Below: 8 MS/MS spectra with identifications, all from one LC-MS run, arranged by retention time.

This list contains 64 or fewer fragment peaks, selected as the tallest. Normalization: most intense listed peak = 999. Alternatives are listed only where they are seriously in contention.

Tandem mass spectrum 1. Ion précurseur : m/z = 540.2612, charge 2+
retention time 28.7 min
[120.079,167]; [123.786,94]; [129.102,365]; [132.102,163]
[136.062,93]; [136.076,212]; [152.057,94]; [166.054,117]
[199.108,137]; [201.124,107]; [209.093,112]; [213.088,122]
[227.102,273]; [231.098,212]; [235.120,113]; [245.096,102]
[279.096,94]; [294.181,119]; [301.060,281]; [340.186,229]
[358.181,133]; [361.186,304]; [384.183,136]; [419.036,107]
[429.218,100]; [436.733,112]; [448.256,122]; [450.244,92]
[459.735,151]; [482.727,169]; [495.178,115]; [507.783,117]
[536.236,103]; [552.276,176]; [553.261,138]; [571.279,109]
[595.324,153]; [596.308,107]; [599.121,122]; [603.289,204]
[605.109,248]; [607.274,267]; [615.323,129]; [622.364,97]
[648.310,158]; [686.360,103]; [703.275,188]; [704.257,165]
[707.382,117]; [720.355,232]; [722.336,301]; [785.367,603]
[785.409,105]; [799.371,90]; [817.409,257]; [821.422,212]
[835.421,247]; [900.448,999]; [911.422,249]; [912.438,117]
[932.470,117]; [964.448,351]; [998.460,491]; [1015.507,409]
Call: M(+15.99)PIAKEYDP (99%)
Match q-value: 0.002 | Protein's organism: Homo sapiens | Order taken from the database: K5-E6
Peak identities: y2 = 231.098 | y6 = 722.336 | y7 = 835.421 | y8 = 932.470 | b2 = 245.096 | b3 = 358.181 | b4 = 429.218 | b6 = 686.360 | b8 = 964.448 | b8^2 = 482.727 | y2-H2O = 213.088 | y7-H2O = 817.409 | b3-CH4SO = 294.181 | b8-CH4SO = 900.448 | Imm-Y = 136.076

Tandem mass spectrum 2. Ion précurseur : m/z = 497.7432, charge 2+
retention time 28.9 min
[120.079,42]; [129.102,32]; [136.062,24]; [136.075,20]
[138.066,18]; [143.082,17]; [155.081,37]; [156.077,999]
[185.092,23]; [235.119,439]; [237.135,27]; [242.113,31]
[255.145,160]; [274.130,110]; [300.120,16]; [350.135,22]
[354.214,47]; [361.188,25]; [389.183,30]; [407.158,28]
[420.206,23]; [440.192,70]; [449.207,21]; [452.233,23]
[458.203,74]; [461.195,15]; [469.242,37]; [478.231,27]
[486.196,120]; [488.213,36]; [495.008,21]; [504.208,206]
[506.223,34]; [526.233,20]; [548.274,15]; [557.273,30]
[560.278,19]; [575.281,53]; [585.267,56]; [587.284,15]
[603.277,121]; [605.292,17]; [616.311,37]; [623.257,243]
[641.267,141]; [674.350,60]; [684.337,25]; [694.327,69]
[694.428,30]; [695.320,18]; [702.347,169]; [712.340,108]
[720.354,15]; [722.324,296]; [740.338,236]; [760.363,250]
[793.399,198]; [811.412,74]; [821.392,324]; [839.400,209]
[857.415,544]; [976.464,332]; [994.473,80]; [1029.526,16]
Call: HPGSFDVVH (99%)
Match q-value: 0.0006 | Order taken from the database: G3-S4
Peak identities: y1 = 156.077 | y2 = 255.145 | y3 = 354.214 | y4 = 469.242 | y5 = 616.311 | y7 = 760.363 | y8 = 857.415 | b2 = 235.119 | b6 = 641.267 | b7 = 740.338 | b8 = 839.400 | b8^2 = 420.206 | y1-H2O = 138.066 | y2-H2O = 237.135 | b3-H2O = 274.130 | b6-H2O = 623.257 | b7-H2O = 722.324 | b8-H2O = 821.392 | a7 = 712.340 | a8 = 811.412 | prec = 994.473 | int(PG) = 155.081 | int(PGS) = 242.113 | int(SFD) = 350.135 | int(PGSF) = 389.183 | int(GSFD) = 407.158 | int(PGSFD) = 504.208 | int(PGSFDV) = 603.277 | Imm-F = 120.079

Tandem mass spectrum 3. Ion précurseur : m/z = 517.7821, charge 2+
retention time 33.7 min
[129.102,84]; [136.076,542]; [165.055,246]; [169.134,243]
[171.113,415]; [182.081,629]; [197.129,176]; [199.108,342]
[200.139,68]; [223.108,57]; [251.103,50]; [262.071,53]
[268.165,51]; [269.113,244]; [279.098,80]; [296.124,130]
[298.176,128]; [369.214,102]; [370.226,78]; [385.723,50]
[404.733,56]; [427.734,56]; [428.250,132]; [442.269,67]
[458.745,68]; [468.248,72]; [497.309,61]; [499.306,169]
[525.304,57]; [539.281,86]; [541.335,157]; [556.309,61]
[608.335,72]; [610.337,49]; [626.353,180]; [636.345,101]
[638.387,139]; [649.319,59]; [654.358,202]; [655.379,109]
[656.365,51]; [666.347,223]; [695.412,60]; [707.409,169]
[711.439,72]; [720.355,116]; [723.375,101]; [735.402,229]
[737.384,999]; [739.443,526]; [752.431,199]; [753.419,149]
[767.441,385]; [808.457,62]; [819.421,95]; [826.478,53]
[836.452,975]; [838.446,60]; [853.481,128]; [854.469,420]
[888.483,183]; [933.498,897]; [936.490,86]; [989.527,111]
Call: TPVAKELNY (99%)
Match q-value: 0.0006 | Protein's organism: Homo sapiens | Order taken from the database: none
Peak identities: y1 = 182.081 | y2 = 296.124 | y5 = 666.347 | y6 = 737.384 | y7 = 836.452 | y8 = 933.498 | b2 = 199.108 | b3 = 298.176 | b4 = 369.214 | b5 = 497.309 | b6 = 626.353 | b7 = 739.443 | b7^2 = 370.226 | b8 = 853.481 | y2-NH3 = 279.098 | y5-NH3 = 649.319 | y6-NH3 = 720.355 | y7-NH3 = 819.421 | y8-NH3^2 = 458.745 | b6-H2O = 608.335 | a2 = 171.113 | a7 = 711.439 | int(PV-CO) = 169.134 | int(PV) = 197.129 | int(AK) = 200.139 | int(PVA) = 268.165 | int(VAKE) = 428.250 | int(AKEL) = 442.269 | int(PVAKE) = 525.304 | int(PVAKEL) = 638.387 | Imm-Y = 136.076

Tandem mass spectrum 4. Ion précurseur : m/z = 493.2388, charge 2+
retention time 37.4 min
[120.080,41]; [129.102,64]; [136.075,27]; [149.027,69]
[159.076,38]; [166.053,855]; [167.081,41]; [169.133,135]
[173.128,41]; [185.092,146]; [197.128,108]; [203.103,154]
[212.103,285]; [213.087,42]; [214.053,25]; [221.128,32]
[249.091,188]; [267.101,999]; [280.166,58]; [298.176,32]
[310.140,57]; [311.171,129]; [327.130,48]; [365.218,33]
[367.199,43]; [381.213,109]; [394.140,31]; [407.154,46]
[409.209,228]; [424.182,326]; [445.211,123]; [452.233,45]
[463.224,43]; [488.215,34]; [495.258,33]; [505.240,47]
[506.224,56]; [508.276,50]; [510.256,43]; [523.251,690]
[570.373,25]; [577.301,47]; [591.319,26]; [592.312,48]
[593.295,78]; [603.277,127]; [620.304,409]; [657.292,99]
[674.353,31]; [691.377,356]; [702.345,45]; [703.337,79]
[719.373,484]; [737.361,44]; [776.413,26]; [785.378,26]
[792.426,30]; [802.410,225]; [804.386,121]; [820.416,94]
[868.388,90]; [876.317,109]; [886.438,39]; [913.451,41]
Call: VPNPDPVTM(+15.99) (98%)
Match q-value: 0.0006 | Protein's organism: Homo sapiens | Order taken from the database: V1-P2, P4-D5
Peak identities: y1 = 166.053 | y2 = 267.101 | y4 = 463.224 | b2 = 197.128 | b3 = 311.171 | b5 = 523.251 | b6 = 620.304 | b7 = 719.373 | b8 = 820.416 | y2-CH4SO = 203.103 | y2-H2O = 249.091 | y4-H2O = 445.211 | y6-H2O = 657.292 | y8-H2O = 868.388 | b5-H2O = 505.240 | b5-NH3 = 506.224 | b6-NH3 = 603.277 | b7-NH3 = 702.345 | b8-H2O = 802.410 | a2 = 169.133 | a5 = 495.258 | a6 = 592.312 | a7 = 691.377 | a8 = 792.426 | int(PD-CO) = 185.092 | int(PN) = 212.103 | int(PD) = 213.087 | int(PVT-H2O) = 280.166 | int(PVT) = 298.176 | int(PDP) = 310.140 | int(NPD) = 327.130 | int(PDPV) = 409.209 | int(PNPD) = 424.182 | int(PDPVT) = 510.256

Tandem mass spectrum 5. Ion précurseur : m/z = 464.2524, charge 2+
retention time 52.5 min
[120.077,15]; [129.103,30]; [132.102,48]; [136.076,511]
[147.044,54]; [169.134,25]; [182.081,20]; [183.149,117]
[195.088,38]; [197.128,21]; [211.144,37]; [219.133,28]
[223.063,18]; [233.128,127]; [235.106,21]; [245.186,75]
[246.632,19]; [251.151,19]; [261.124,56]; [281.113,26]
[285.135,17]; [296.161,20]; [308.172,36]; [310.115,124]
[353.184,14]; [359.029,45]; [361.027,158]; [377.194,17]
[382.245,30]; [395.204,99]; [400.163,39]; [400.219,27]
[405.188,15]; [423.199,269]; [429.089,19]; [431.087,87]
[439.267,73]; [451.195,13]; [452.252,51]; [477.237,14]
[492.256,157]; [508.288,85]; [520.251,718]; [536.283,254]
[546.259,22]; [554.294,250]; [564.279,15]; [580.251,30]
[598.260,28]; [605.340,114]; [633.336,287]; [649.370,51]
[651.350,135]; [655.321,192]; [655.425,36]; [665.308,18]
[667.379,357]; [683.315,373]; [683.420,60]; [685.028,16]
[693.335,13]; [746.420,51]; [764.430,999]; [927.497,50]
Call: YPLDGHIL (99%)
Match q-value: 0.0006 | Order taken from the database: none
Peak identities: y1 = 132.102 | y2 = 245.186 | y3 = 382.245 | y4 = 439.267 | y5 = 554.294 | y6 = 667.379 | y7 = 764.430 | b2 = 261.124 | b5 = 546.259 | b6 = 683.315 | y5-H2O = 536.283 | y6-H2O = 649.370 | y7-H2O = 746.420 | b6-H2O = 665.308 | a2 = 233.128 | a6 = 655.321 | prec = 927.497 | int(PL-CO) = 183.149 | int(GH) = 195.088 | int(PL) = 211.144 | int(HI) = 251.151 | int(GHI) = 308.172 | int(DGH) = 310.115 | int(LDGH) = 423.199 | int(PLDGH) = 520.251 | int(PLDGHI) = 633.336 | Imm-Y = 136.076

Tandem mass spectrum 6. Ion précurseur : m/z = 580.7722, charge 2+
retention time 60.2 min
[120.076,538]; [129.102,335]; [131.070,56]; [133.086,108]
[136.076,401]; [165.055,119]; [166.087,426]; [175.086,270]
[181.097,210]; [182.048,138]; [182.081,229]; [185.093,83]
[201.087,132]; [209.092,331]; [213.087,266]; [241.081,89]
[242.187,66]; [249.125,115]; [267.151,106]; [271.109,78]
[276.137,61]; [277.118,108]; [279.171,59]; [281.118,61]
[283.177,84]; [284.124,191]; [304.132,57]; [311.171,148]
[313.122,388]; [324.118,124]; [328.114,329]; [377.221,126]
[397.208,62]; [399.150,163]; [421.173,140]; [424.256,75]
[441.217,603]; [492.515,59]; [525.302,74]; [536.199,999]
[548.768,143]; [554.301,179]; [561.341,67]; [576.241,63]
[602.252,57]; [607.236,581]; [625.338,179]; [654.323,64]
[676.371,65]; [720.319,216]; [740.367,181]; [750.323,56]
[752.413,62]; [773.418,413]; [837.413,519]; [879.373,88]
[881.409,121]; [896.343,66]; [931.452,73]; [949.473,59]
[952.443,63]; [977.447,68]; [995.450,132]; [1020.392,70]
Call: (-17.03)-QPDPDAIKM(+15.99)F (99%)
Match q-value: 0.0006 | Protein's organism: Homo sapiens | Order taken from the database: Q1-P2
Peak identities: y1 = 166.087 | y2 = 313.122 | y3 = 441.217 | y4 = 554.301 | y5 = 625.338 | y6 = 740.367 | y7 = 837.413 | y8 = 952.443 | b2 = 209.092 | b3 = 324.118 | b4 = 421.173 | b5 = 536.199 | b6 = 607.236 | b7 = 720.319 | b9 = 995.450 | y2-CH4SO = 249.125 | y3-CH4SO = 377.221 | y5-CH4SO = 561.341 | y6-CH4SO = 676.371 | y7-CH4SO = 773.418 | b9-CH4SO = 931.452 | b9-H2O = 977.447 | a2 = 181.097 | prec-CH4SO^2 = 548.768 | int(PD-CO) = 185.093 | int(PD) = 213.087 | int(IK) = 242.187 | int(KM(+15.99)) = 276.137 | int(PDA) = 284.124 | int(DPD) = 328.114 | int(PDAI) = 397.208 | int(DPDA) = 399.150 | int(PDAIK) = 525.302

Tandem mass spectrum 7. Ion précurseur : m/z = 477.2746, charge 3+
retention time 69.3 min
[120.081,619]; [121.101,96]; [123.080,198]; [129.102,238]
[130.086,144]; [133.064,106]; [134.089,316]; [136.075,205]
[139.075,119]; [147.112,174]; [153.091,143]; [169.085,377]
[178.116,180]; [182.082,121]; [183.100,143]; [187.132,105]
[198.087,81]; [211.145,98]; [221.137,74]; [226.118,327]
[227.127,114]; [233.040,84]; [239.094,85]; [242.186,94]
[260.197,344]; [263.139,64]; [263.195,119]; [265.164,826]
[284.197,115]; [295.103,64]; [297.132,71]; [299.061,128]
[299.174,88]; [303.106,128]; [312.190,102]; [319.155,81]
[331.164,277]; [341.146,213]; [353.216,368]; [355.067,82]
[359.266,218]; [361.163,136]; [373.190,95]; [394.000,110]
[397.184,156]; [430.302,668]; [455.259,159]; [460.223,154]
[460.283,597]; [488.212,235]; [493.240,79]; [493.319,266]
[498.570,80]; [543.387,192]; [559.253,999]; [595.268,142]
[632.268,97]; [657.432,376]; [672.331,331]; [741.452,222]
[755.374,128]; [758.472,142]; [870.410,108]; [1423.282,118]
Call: DPQFALTNIAVLK (99%)
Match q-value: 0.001 | Protein's organism: Homo sapiens | Order taken from the database: D1-Q3
Peak identities: y1 = 147.112 | y2 = 260.197 | y3 = 359.266 | y4 = 430.302 | y5 = 543.387 | y6 = 657.432 | y7 = 758.472 | b3 = 341.146 | b4 = 488.212 | b5 = 559.253 | b6 = 672.331 | y1-H2O = 129.102 | y1-NH3 = 130.086 | y2-H2O = 242.186 | y7-NH3 = 741.452 | b7-H2O = 755.374 | b8-NH3 = 870.410 | int(IAV) = 284.197 | int(NIA) = 299.174 | int(PQF) = 373.190 | Imm-F = 120.081

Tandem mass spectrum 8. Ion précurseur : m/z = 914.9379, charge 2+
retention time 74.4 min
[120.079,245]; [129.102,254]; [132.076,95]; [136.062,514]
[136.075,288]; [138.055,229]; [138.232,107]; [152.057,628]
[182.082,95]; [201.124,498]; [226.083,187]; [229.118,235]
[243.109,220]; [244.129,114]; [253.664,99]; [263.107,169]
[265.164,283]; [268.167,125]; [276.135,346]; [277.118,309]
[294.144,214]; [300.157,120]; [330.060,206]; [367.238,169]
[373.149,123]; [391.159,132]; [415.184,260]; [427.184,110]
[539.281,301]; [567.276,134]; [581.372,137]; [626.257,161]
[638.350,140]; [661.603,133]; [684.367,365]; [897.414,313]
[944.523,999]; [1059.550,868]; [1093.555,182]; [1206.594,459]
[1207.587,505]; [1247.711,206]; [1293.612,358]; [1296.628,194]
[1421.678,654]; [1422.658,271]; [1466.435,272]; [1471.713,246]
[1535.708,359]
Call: DLADLRFLDM(+15.99)SQNQF (99%)
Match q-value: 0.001 | Protein's organism: Homo sapiens | Order taken from the database: D1-L2, L5-R6, F7-L8, Q14-F15
Peak identities: y2 = 294.144 | b2 = 229.118 | b3 = 300.157 | b4 = 415.184 | b6 = 684.367 | b8 = 944.523 | b9 = 1059.550 | b10 = 1206.594 | b11 = 1293.612 | b12 = 1421.678 | b13 = 1535.708 | y2-H2O = 276.135 | y2-NH3 = 277.118 | y3-NH3 = 391.159 | b13-CH4SO = 1471.713 | a2 = 201.124 | int(QN) = 243.109 | Imm-F = 120.079 | b10 isotope = 1207.587

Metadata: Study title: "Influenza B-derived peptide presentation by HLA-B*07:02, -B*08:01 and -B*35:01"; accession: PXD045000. Sample source (organism): Homo sapiens. The sample: strain: C1R.B*35:01; material: B-lymphoblastoid cells; genotype: transfected with HLA-B*35:01; treatment: uninfected; extract: HLA class I peptides immunopurified with W6/32 antibody; fraction: pool 3. The analysis was done without digesting the sample with a protease. For these measurements the instrument was Q Exactive.